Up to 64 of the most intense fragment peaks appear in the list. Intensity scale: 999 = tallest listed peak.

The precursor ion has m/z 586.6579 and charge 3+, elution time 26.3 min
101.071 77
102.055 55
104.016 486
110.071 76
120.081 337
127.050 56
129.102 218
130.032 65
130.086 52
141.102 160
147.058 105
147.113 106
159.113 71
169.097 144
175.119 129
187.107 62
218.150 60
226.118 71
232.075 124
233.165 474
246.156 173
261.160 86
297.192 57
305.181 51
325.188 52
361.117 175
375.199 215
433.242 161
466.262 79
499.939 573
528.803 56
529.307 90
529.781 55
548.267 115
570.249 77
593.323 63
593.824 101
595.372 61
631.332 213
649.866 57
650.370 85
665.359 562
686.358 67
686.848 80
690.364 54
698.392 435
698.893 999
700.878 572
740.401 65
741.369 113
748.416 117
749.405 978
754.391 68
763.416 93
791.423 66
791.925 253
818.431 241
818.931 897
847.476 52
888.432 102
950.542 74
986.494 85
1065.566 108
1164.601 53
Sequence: FIPAGVAIRDGIN[Deamidated]GASAK (confidence 0.90)
Chemical formula: C78H128N22O24
Calculated monoisotopic mass: 1756.9472 Da
Bonds covered: 8 of 17
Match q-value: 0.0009
Source protein: Sulfatase (Amuc_0121, B2ULS2)
Protein positions: 450-467
Taxon: Akkermansia muciniphila
Stretches of unproven order: F1-I2, G5-I12, G14-A15
Fragment ions:
y16 2+	749.405
y16 3+	499.939
y15 2+	700.878
y14 2+	665.359
a2	233.165
immonium F	120.081
y1-H2O	129.102
y5	433.242
y6	548.267
y1	147.113
b2	261.160
int(PAG)	226.118
y16-H2O 2+	740.401
y2	218.150
y1-NH3	130.086
int(PAGV)	325.188
y3	305.181

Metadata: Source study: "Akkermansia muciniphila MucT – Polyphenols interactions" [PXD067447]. The sample material stems from Akkermansia muciniphila ATCC BAA-835. The study examines how the gut bacterium Akkermansia muciniphila MucT adapts at the proteome level to dietary proanthocyanidins, with attention to iron acquisition and xenosiderophore uptake. Cultures were grown in basal medium with cranberry PACs, grape skin PACs, urolithin A or a vehicle control, in triplicate, and harvested after 12 and 21 hours. Recorded for this sample: strain: MucT (ATCC BAA-835); material: cells; medium: basal medium; treatment: vehicle control; time: 21 h. The digesting enzyme was trypsin. The fragmentation method was HCD, and the measurements were made on Orbitrap Exploris 480.